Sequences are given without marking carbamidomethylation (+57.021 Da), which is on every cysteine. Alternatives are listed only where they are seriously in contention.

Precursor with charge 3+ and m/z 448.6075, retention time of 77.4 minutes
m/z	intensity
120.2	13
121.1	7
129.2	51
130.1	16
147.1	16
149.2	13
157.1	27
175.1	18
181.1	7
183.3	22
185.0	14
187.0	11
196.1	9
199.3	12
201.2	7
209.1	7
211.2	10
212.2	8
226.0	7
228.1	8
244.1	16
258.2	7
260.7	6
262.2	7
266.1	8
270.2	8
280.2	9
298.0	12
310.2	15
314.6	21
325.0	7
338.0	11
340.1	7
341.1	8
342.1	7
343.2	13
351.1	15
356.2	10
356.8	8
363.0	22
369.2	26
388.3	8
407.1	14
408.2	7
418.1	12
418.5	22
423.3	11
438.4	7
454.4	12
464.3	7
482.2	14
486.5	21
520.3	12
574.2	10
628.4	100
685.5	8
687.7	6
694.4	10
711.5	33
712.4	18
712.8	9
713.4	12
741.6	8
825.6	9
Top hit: LPTAHLPQVLVR (confidence 0.90)
Modifications: none | Mass error: -5.8 ppm | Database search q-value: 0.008 | Neutral mass: 1342.801 Da | Order not fixed by the main ion series: L1-P2, T3-H5, P7-Q8, V9-V11
Labelled peaks: 175.1 = y1 | 486.5 = y4 | 711.5 = y6 | 356.2 = y6^2+ | 211.2 = b2 | 520.3 = b5 | 260.7 = b5^2+ | 183.3 = a2 | 712.4 = y6 iso1

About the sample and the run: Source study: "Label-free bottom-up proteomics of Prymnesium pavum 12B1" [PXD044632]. The origin of the sample is Prymnesium parvum. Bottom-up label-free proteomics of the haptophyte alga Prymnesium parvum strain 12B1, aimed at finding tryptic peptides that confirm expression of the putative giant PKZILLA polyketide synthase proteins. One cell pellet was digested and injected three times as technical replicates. Lyophilized cells lysed in urea/SDS buffer, sonicated, reduced (DTT), alkylated (IAA), trypsin digested; nanoLC C18 (150 mm) 183-min gradient, Orbitrap Fusion positive mode, data-dependent HCD with ion-trap MS2. Conditions of this sample: strain: 12B1; material: lyophilized cell pellet; extract: tryptic peptides (urea/SDS lysate). Enzyme used for proteolysis: trypsin. For these measurements the instrument was Orbitrap Fusion and fragmentation was done by HCD. Fragments were measured at unit resolution, so match them within 0.5 m/z.